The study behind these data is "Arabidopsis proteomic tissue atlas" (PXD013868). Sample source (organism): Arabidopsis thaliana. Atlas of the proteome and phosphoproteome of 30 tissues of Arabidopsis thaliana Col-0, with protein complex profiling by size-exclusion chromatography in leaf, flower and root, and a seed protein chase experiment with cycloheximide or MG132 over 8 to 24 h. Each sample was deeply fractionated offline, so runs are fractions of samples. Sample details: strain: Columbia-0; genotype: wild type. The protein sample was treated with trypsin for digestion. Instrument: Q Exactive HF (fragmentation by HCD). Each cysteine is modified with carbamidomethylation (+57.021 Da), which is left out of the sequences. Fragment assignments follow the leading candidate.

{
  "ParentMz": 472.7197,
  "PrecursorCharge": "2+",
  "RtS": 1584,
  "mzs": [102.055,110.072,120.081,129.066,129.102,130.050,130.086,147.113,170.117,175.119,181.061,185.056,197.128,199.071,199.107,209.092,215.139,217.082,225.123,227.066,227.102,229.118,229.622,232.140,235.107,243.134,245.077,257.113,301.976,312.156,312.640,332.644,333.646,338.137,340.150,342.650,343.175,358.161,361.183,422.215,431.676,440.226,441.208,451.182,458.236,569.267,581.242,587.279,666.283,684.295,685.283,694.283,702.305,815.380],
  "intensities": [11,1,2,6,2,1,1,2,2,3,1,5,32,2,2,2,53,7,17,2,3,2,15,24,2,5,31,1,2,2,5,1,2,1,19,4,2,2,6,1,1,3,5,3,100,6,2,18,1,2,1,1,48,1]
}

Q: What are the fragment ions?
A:
175.119: y_1 +R
232.140: y_2 +G
361.183: y_3 +E
458.236: y_4 +P
229.622: y_4(2+)
587.279: y_5 +E
702.305: y_6 +D
243.134: b_2 +EI
358.161: b_3 +D
343.175: y_3-18
440.226: y_4-18
441.208: y_4-17
569.267: y_5-18
684.295: y_6-18
685.283: y_6-17
342.650: y_6-18(2+)
225.123: b_2-18
340.150: b_3-18
102.055: a_1
215.139: a_2
199.107: internal-EP-28
209.092: internal-EP-18
217.082: internal-DE-28
227.066: internal-DE-18
227.102: internal-EP
229.118: internal-ID
245.077: internal-DE

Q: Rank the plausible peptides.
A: EIDEPEGR
How sure: 99%

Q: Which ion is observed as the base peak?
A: The peak at m/z 458.236 comes from y_4, that is, the last 4 residues (PEGR), charge 1+.

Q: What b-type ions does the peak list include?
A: b2 and b3.

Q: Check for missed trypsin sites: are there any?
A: No, none.

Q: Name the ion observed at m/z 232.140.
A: Ion y_2 is the peak at m/z 232.140: the last 2 residues (GR), charge 1+.